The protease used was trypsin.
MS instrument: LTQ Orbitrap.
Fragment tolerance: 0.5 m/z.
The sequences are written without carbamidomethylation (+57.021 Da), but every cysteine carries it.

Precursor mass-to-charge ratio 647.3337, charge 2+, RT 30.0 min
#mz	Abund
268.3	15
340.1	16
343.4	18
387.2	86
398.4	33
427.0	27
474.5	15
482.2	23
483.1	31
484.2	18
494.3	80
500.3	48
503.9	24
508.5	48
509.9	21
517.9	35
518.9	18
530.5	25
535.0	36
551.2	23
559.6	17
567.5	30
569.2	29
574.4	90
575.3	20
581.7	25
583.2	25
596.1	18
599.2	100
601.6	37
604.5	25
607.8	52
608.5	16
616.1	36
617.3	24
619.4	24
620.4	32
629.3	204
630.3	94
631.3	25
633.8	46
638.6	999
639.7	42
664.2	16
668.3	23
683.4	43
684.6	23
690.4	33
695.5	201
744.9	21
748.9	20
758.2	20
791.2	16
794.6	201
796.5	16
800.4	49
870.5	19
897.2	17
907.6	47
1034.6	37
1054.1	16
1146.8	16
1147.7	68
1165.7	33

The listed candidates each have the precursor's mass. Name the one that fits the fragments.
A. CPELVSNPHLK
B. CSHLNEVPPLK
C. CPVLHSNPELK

A, that is, CPELVSNPHLK. Matched b and y ions stand at 16 for A, 7 for B and 7 for C.

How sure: almost certain, 99%
Peak assignments:
* 638.6 = parent-H2O++
* 695.5 = y6
* 794.6 = y7
* 599.2 = b5
* 574.4 = b10++
* 387.2 = b3
* 494.3 = y4
* 1147.7 = b10
* 800.4 = b7
* 500.3 = b4
* 907.6 = y8
* 1034.6 = b9
* 567.5 = y10++
* 668.3 = b6-H2O
* 482.2 = b4-H2O